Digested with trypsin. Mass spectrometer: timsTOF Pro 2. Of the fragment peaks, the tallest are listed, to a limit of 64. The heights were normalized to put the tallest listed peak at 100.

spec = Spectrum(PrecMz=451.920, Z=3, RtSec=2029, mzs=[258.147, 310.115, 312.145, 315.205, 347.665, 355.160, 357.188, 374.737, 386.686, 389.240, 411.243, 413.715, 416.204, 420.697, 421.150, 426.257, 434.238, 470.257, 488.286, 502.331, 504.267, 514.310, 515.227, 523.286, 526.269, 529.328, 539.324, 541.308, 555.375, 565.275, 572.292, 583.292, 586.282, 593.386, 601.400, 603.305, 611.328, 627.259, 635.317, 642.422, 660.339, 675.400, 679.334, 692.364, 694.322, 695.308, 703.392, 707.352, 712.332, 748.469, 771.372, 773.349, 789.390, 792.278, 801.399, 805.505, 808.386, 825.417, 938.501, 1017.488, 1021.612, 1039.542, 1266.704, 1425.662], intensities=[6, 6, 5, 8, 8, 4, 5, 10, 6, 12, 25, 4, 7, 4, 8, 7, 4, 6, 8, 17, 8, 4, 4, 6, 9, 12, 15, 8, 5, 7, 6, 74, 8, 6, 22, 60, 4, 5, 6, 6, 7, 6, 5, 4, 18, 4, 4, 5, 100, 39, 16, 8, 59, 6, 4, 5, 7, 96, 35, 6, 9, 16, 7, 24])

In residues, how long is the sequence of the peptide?
Residues: 12.

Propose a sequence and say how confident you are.
SKVTLLEGDHVR (firm, 99%)

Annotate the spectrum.
310.115 int. GDH
315.205 b_3
347.665 y_6-H2O++
411.243 y_3
526.269 y_4
529.328 b_5
565.275 y_5-H2O
583.292 y_5
642.422 b_6
694.322 y_6-H2O
695.308 y_6-NH3
712.332 y_6
808.386 y_7-NH3
825.417 y_7
938.501 y_8
1039.542 y_9
1266.704 y_11

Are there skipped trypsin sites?
It contains 1, located after K2.

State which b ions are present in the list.
b3, b5 and b6.

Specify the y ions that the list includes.
y3, y4, y5, y6, y7, y8, y9 and y11.